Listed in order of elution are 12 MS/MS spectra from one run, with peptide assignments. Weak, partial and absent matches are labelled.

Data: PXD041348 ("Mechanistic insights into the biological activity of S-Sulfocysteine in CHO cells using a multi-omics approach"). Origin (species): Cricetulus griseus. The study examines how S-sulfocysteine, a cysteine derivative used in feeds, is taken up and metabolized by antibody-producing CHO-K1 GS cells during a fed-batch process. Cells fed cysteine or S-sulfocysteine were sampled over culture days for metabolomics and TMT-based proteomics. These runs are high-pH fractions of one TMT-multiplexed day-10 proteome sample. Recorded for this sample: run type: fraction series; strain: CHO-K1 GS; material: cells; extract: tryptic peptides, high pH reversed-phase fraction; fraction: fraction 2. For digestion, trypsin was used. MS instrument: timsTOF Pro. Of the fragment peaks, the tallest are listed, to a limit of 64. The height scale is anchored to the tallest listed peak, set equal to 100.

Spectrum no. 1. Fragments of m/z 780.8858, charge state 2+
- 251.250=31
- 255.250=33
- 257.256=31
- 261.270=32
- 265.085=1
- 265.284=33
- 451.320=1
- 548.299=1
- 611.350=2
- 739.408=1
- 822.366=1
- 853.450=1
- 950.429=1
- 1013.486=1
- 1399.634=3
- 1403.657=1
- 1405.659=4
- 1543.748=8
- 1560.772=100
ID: [TMTpro]-NEC[Carbamidomethyl]NQC[Carbamidomethyl]K[TMTpro]
Reliability: probable
Also possible: none
Matched intensity: 38%; Stretches of unproven order: N1-E2
Fragment ions: 451.32 is y1 | 548.30 is b2 | 611.35 is y2 | 739.41 is y3 | 822.37 is b4 | 853.45 is y4 | 950.43 is b5 | 1013.49 is y5 | 1560.77 is parent

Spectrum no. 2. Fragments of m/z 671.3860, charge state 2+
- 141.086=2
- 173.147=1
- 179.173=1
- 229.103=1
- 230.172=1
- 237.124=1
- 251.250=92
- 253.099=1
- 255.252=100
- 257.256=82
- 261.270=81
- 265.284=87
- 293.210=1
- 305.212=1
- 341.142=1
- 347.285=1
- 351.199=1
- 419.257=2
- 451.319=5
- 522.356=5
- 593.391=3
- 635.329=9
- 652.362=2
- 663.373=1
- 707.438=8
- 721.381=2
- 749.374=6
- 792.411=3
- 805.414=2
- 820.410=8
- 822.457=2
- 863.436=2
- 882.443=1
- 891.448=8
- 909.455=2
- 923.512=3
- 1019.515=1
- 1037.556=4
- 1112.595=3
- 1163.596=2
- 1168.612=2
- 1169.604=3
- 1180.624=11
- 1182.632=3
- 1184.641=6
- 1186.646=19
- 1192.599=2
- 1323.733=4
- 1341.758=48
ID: [TMTpro]-NTDNAAK[TMTpro]
Reliability: probable
Also possible: none
Matched intensity: 18%; Protein: RNA transcription, translation and transport factor protein (Rtraf, A0A061IJD8); Species: Cricetulus griseus; Stretches of unproven order: none
Fragment ions: 305.21 is cleaved tag | 419.26 is b1 | 451.32 is y1 | 522.36 is y2 | 593.39 is y3 | 635.33 is b3 | 707.44 is y4 | 721.38 is a4 | 749.37 is b4 | 792.41 is a5 | 820.41 is b5 | 822.46 is y5 | 891.45 is b6 | 923.51 is y6 | 1341.76 is parent

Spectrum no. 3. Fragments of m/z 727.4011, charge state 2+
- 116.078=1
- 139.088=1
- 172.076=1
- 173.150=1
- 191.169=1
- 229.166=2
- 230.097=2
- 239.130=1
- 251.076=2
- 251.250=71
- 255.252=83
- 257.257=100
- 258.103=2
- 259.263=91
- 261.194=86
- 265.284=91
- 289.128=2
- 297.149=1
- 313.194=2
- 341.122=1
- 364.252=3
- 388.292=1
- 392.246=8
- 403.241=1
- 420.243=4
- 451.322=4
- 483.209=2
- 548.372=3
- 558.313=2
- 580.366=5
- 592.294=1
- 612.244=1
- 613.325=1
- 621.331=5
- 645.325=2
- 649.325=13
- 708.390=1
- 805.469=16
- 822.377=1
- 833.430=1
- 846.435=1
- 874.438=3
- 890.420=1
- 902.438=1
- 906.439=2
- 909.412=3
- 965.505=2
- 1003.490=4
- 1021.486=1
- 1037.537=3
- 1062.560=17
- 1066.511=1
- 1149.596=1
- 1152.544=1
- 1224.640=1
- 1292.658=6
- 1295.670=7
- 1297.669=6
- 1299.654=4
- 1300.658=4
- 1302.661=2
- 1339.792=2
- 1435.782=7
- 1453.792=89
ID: [TMTpro]-SPC[Carbamidomethyl]PQEK[TMTpro]
Reliability: probable
Also possible: none
Matched intensity: 21%; Stretches of unproven order: P4-Q5
Fragment ions: 364.25 is a1 | 392.25 is b1 | 403.24 is y4++ | 451.32 is y1 | 580.37 is y2 | 621.33 is a3 | 649.33 is b3 | 805.47 is y4 | 874.44 is b5 | 965.51 is y5 | 1003.49 is b6 | 1062.56 is y6 | 1453.79 is parent

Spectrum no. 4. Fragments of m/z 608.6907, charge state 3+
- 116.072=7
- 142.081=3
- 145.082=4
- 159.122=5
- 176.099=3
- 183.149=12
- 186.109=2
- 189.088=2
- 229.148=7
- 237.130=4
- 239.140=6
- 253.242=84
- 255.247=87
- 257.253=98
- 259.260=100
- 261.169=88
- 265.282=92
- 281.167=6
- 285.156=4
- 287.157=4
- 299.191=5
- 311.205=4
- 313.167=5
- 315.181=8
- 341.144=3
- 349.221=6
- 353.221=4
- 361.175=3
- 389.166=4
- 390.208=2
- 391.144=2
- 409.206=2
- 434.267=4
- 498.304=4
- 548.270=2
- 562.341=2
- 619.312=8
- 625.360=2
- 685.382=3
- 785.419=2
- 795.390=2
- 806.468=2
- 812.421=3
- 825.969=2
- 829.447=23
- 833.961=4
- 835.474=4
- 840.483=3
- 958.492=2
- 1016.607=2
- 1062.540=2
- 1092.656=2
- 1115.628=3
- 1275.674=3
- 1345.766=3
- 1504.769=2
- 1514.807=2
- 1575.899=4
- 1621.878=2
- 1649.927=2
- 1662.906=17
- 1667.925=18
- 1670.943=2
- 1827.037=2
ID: [TMTpro]-EK[TMTpro]EPIAASTNR
Reliability: probable
Also possible: none
Matched intensity: 7%; Stretches of unproven order: E1-K2, A7-S8
Fragment ions: 145.08 is y2++ | 390.21 is y3 | 498.30 is b3++ | 548.27 is y5 | 619.31 is y6 | 812.42 is y8-NH3 | 829.45 is y8 | 958.49 is y9 | 1092.66 is b4 | 1649.93 is b10

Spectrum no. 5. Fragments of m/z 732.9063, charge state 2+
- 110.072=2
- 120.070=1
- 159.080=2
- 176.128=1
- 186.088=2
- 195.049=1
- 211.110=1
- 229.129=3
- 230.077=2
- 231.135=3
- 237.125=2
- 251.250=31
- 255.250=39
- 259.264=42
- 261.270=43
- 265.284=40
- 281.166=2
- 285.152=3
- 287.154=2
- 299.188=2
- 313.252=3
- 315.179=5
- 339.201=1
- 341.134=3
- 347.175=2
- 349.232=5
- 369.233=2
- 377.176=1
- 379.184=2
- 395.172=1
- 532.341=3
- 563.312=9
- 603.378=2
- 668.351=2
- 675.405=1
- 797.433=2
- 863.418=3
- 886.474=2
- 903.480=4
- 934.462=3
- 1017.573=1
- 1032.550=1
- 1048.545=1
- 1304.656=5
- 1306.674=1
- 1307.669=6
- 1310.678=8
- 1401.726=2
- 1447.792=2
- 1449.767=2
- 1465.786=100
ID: [TMTpro]-EAYQSMK[TMTpro]
Reliability: uncertain
Also possible: none
Fragment ions: 668.35 is b3

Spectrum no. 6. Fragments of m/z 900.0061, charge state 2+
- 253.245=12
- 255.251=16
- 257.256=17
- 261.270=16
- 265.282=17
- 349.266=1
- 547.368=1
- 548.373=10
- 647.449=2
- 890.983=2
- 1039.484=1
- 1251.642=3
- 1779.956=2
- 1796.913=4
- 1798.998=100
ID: [TMTpro]-SSQSESEIVPK[TMTpro]
Reliability: probable
Also possible: none
Matched intensity: 58%; Protein: HBS1-like protein (Hbs1l, A0A8C2N341); Species: Cricetulus griseus; Stretches of unproven order: S1-E7, P10-K11
Fragment ions: 548.37 is y2 | 647.45 is y3 | 890.98 is parent-H2O++ | 1039.48 is b7 | 1251.64 is b9 | 1799.00 is parent

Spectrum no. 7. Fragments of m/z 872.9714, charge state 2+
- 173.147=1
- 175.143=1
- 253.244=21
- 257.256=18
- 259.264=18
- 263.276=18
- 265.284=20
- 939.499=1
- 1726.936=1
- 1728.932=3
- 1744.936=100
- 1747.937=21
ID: [TMTpro]-VEC[Carbamidomethyl]LGSEGASK[TMTpro]
Reliability: uncertain
Also possible: none
Fragment ions: 939.50 is y7 | 1744.94 is parent

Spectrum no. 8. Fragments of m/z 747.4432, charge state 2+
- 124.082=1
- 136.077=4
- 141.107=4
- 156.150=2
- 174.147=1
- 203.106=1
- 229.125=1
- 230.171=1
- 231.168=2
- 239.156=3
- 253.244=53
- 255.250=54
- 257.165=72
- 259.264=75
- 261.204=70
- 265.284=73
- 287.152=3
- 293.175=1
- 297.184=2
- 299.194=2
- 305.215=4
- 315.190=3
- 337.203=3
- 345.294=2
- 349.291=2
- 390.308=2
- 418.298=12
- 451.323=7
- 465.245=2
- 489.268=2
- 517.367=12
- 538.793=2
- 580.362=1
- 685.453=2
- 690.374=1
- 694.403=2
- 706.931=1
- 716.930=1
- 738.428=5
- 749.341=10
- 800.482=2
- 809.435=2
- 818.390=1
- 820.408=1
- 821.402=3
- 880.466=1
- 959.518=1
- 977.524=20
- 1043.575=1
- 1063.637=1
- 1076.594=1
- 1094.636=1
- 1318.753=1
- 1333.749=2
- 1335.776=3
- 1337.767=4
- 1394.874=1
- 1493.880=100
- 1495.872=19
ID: [TMTpro]-LVPADNEK[TMTpro]
Reliability: probable
Also possible: none
Matched intensity: 27%; Protein: Acetyltransferase component of pyruvate dehydrogenase complex (Dlat, G3H2H5); Species: Cricetulus griseus; Stretches of unproven order: none
Fragment ions: 305.22 is cleaved tag | 390.31 is a1 | 418.30 is b1 | 451.32 is y1 | 489.27 is y6++ | 517.37 is b2 | 538.79 is y7++ | 580.36 is y2 | 685.45 is b4 | 694.40 is y3 | 738.43 is parent-H2O++ | 800.48 is b5 | 809.44 is y4 | 880.47 is y5 | 959.52 is y6-H2O | 977.52 is y6 | 1043.58 is b7 | 1076.59 is y7 | 1493.88 is parent

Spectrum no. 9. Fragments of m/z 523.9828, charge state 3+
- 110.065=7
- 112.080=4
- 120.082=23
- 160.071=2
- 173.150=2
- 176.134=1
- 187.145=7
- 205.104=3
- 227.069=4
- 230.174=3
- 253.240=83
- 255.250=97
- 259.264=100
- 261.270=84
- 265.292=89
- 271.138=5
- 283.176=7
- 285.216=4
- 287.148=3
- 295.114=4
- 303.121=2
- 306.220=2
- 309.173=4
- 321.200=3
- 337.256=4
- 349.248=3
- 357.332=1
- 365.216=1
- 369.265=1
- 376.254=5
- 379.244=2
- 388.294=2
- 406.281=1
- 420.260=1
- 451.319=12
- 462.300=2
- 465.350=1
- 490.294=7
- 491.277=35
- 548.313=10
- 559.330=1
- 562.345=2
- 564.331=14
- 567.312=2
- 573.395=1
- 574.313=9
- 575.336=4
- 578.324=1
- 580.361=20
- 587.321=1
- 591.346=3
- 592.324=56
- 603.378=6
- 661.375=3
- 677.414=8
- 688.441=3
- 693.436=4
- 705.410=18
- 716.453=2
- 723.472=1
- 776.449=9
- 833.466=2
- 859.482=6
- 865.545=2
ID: [TMTpro]-ADTIATIEK[TMTpro]
Reliability: secure
Also possible: none
Matched intensity: 24%; Stretches of unproven order: T6-I7
Fragment ions: 376.25 is b1 | 451.32 is y1 | 491.28 is b2 | 562.35 is y2-H2O | 564.33 is a3 | 574.31 is b3-H2O | 580.36 is y2 | 592.32 is b3 | 677.41 is a4 | 705.41 is b4 | 776.45 is b5 | 859.48 is b6-H2O

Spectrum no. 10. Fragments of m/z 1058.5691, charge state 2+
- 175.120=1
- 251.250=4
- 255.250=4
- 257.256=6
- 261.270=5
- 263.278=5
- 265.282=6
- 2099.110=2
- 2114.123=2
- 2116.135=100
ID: [TMTpro]-TLQEQLENGPNTQLAR
Reliability: uncertain
Also possible: none
Fragment ions: 175.12 is y1 | 2116.14 is parent

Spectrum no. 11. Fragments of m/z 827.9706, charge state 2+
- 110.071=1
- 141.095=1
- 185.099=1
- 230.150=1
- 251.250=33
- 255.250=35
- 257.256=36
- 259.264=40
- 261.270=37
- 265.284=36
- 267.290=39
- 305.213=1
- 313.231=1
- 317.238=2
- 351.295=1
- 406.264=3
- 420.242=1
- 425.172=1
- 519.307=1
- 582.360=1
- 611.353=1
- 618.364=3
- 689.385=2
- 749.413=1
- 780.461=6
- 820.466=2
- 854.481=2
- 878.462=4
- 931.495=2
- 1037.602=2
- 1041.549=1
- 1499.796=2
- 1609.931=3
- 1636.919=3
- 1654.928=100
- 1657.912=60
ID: [TMTpro]-TPDAIELC[Carbamidomethyl]K[TMTpro]
Reliability: probable
Also possible: none
Matched intensity: 2%; Protein: Acetyl-coenzyme A transporter 1 (Slc33a1, G3H231); Species: Cricetulus griseus; Stretches of unproven order: P2-D3, I5-L7, C8-K9
Fragment ions: 305.21 is cleaved tag | 406.26 is b1 | 519.31 is y6++ | 611.35 is y2 | 689.39 is b4 | 1037.60 is y6

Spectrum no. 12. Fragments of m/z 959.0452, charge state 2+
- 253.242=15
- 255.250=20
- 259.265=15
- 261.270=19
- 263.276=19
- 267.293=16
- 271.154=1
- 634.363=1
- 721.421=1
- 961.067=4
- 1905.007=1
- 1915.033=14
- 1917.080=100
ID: [TMTpro]-SLESPTYADVVK[TMTpro]
Reliability: uncertain
Also possible: none
Fragment ions: 634.36 is b3 | 1917.08 is parent